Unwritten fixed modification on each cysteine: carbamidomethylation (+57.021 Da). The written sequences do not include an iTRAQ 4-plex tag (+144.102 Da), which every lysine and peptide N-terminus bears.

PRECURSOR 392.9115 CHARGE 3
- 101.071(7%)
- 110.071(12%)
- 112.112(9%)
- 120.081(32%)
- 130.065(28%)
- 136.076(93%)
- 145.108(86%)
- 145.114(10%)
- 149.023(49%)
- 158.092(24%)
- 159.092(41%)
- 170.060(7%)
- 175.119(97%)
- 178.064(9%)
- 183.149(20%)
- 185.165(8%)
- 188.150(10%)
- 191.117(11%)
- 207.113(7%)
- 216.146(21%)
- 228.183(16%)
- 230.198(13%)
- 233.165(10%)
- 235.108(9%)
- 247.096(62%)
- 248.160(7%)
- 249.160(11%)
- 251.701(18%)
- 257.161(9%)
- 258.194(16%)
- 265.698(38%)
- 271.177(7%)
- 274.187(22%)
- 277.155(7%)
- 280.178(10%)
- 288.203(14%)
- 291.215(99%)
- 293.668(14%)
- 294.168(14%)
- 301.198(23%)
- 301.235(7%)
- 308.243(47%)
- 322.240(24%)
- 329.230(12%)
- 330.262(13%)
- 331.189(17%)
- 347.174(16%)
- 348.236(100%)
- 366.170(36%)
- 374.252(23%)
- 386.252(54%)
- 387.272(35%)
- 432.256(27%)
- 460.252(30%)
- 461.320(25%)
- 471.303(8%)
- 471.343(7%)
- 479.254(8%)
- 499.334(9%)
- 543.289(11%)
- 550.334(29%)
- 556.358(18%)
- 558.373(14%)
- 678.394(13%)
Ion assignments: 175.119 [y1], 274.187 [y2], 387.272 [y3], 550.334 [y4], 678.394 [y6], 216.146 [b1], 329.230 [b2], 386.252 [b3], 499.334 [b4], 556.358 [b5], 158.092 [y1-17], 257.161 [y2-17], 331.189 [y6-17^2+], 188.150 [a1], 301.235 [a2], 471.343 [a4], 136.076 [imm. Y], 145.108 [tag ion]
Peptide matches:
* AIGIGAYLVR [70%]
* ALGIGAYLVR [30%]
The I/L forms fit the peaks equally well.
Measured neutral mass: 1175.713 Da

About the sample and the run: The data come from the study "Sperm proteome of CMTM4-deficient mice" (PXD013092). Sample origin: Mus musculus. Experimental condition: material: sperm; itraq mix: Cmtm4 knockout and wild type. Cleavage enzyme: trypsin. Acquisition was done on Q Exactive.